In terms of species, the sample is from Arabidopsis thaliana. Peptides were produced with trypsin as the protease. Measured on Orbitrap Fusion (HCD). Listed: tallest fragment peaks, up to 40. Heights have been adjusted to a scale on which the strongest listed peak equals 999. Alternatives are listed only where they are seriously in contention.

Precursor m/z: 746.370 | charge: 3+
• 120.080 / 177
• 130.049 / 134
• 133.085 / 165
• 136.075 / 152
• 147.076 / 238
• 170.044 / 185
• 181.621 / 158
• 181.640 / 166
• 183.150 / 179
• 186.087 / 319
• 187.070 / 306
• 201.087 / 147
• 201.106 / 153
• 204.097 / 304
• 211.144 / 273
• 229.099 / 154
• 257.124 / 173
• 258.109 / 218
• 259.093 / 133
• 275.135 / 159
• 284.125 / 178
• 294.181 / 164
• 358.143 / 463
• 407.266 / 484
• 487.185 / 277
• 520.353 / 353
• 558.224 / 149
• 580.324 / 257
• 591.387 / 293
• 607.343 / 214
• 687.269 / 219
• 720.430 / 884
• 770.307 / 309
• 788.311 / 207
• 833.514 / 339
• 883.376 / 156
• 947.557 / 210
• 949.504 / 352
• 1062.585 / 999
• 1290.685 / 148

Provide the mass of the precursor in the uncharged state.
2236.088 Da, obtained as 3 × (m/z − 1.00728).

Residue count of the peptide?
21 residues.

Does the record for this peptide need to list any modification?
Nope.

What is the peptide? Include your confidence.
1. IPPVLAELNDPMEEAETIANA, probability 99%

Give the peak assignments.
183.150: a(2), 186.087: y(2)-H2O, 187.070: y(2)-NH3, 201.087: internal AE, 201.106: internal PM-CO, 204.097: y(2), 211.144: b(2), 229.099: internal PM, 257.124: y(3)-H2O, 258.109: y(3)-NH3, 259.093: internal EE, 275.135: y(3), 294.181: internal PPV, 358.143: internal PME, 407.266: b(4), 487.185: internal PMEE, 520.353: b(5), 558.224: internal PMEEA, 591.387: b(6), 607.343: internal PPVLAE, 687.269: internal PMEEAE, 720.430: b(7), 833.514: b(8), 947.557: b(9), 1062.585: b(10), 1290.685: b(12)

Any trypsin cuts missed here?
Count: 0.

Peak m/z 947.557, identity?
mz=947.557; ion=b(9); description=the first 9 residues (IPPVLAELN), charge 1+

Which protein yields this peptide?
DEAD-box ATP-dependent RNA helicase 35 (RH35, Q9LU46), residues 524 to 544 (shared; other genes: 3).